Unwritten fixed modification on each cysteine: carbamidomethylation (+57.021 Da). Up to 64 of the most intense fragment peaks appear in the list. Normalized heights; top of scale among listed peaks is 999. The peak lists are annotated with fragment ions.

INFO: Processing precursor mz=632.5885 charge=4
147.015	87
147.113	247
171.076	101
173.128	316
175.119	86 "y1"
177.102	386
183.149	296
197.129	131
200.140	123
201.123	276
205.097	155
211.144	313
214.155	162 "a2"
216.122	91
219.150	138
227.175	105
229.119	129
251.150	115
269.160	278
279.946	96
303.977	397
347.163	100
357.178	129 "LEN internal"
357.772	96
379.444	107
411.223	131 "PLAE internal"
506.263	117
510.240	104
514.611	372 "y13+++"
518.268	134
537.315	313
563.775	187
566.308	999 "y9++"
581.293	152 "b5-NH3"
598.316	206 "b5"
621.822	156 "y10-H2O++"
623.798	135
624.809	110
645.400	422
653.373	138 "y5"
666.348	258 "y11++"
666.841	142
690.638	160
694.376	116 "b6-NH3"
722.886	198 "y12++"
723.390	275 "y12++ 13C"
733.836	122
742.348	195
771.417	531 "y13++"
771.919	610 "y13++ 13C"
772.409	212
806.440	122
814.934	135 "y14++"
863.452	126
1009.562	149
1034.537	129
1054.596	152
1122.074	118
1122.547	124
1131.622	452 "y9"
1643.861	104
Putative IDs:
- QILENLSTSPLAEPPHFVEHIR (0.90)
Share of listed intensity explained: 41%
Bonds covered: 8 of 21
Protein match: N-terminal asparagine amidase (NTAN1, A0A3Q1MLS7)
Location: 338-359
Measured neutral mass: 2526.325 Da

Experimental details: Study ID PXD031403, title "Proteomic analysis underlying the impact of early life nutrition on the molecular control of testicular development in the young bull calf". The material is from Bos taurus. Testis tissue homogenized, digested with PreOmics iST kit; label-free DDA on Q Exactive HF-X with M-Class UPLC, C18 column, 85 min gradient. The sample: material: testes parenchyma. Cleaved with trypsin. Fragmentation method: HCD.